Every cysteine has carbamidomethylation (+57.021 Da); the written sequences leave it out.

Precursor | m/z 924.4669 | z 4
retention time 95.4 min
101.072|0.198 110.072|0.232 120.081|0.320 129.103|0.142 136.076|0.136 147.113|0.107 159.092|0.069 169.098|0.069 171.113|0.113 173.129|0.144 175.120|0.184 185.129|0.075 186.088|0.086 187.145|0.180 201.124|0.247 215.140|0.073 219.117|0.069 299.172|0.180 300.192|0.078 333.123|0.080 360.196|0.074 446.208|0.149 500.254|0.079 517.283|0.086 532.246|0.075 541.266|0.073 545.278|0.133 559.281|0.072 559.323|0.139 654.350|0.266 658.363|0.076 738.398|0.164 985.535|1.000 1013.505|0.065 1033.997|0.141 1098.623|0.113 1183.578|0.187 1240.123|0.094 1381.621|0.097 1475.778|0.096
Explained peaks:
- 985.54: y9
- 201.12: internal LS
- 110.07: immonium H
- 101.07: immonium Q
- 1183.58: y20^2+
- 175.12: y1
- 299.17: b3
- 187.15: internal LT-CO
- 446.21: b4
- 173.13: internal LS-CO
- 1034.00: y18^2+
- 559.32: y5
- 545.28: b5
- 171.11: b2
- 1098.62: y10
- 1240.12: y21^2+
- 517.28: a5
- 186.09: internal GQ
- 333.12: internal GQM(ox)
- 300.19: internal VLS
- 658.36: b6
- 185.13: internal LA
- 360.20: internal M(ox)VL
- 215.14: internal LT
- 159.09: immonium W
Candidate: LGQM(ox)VLSGVDTVLGK(gg)SEEWADNHLPLTDAELAR, fairly confident
Modifications: oxidation on M4 and a diglycine remnant of ubiquitin on K15 | Calculated monoisotopic mass: 3693.8308 Da | Precursor error: +2.1 ppm | Bonds covered: 12 of 32 | Neutral mass: 3693.838 Da

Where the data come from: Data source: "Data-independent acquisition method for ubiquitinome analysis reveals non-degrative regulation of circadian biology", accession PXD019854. Derived from Homo sapiens. Sample details: strain: U2OS; material: cells; treatment: MG132 (proteasome inhibitor); dose: 10 µM; time: 4 h; medium: DMEM with 10% fetal bovine serum; extract: diGly (K-ε-GG) antibody enrichment; fraction: pool P2. Peptides were produced with trypsin as the protease. MS/MS on Q Exactive, fragmentation by HCD.